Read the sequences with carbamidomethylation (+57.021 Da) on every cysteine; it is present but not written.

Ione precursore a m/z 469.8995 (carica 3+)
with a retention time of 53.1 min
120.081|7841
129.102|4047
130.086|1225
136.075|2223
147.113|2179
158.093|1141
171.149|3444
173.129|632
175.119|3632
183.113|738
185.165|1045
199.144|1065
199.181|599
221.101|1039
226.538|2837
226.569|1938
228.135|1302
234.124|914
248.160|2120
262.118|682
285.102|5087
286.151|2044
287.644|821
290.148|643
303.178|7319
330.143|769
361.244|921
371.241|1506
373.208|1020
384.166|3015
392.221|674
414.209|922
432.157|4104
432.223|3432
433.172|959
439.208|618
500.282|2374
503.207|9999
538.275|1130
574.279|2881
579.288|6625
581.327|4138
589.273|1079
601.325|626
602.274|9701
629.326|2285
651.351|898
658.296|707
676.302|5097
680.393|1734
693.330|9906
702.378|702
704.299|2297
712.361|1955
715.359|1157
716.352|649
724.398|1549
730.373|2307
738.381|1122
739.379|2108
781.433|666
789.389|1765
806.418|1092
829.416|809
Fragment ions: immonium F (120.081); y1-NH3 (158.093); y1 (175.119); b2-CH4SO (221.101); IN internal (228.135); NF-CO internal (234.124); NF internal (262.118); b2 (285.102); y2-NH3 (286.151); y4²⁺ (290.148); y2 (303.178); y3-H2O (414.209); y3 (432.223); b4-CH4SO (439.208); b4 (503.207); b5-CH4SO (538.275); a5 (574.279); y4 (579.288); b5 (602.274); y5-NH3 (676.302); y5 (693.330); b6 (715.359); y6-NH3 (789.389); y6 (806.418)
Peptide candidates:
#1 M[+15.9949]HFAVINFEQR [0.99]
Modified residues: oxidation on M1
Theoretical neutral mass: 1406.6765 Da
Intensity explained: 57%
Bond coverage: 8 of 10
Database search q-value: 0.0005
Organism: Fervidobacterium pennivorans
Likely also present: RTLEETVGYLTK (3+, m/z 470.59): y1 (147.113); y2 (248.160); y3 (361.244); b3 (371.241); b4 (500.282); y5 (581.327); b5 (629.326); y6 (680.393); b6 (730.373)

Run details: The material is from Fervidobacterium pennivorans DSM 9078. Sample details: strain: DSM 9078; genome: CP003260. The digesting enzyme was trypsin. Spectra from Orbitrap Exploris 480.